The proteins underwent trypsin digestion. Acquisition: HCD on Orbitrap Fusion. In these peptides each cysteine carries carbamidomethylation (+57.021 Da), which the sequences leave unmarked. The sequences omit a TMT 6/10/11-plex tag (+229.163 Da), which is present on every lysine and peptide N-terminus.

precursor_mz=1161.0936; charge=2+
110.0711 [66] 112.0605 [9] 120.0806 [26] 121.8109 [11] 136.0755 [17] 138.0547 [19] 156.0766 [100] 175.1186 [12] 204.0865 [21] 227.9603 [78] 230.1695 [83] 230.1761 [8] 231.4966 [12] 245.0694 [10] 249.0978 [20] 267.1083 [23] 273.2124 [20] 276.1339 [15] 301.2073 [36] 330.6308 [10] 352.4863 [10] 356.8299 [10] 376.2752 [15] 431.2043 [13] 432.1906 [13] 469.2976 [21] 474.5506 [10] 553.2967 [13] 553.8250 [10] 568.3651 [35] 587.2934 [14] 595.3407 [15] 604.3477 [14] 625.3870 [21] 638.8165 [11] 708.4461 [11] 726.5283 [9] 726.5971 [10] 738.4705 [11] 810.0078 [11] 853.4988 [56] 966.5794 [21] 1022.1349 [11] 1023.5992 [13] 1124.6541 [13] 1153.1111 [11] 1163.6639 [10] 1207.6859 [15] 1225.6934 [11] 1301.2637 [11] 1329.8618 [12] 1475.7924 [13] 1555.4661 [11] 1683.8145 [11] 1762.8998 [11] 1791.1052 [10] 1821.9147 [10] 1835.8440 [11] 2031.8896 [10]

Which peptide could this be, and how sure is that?
1) APAVGIDLGTTYSCVGVFQH (confidence 0.99)

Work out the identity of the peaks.
y1: 156.0766
tag ion: 230.1695
immonium H: 110.0711
b7: 853.4988
b1: 301.2073
b4: 568.3651
immonium F: 120.0806
y2-NH3: 267.1083
b5: 625.3870
b3: 469.2976
b8: 966.5794
a1: 273.2124
immonium Y: 136.0755
b11-H2O: 1207.6859
int. FQ: 276.1339
y5: 587.2934
int. PAVGID: 553.2967
b10: 1124.6541
b13: 1475.7924
b9: 1023.5992
y3: 431.2043
b6: 738.4705
b11: 1225.6934

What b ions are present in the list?
b1, b3, b4, b5, b6, b7, b8, b9, b10, b11 and b13.

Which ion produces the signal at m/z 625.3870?
Assignment for m/z 625.3870: b5, i.e. the first 5 residues (APAVG), charge 1+.

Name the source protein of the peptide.
Heat shock 70 kDa protein cognate 4 (Hsc70-4, P11147), residues 4 to 23.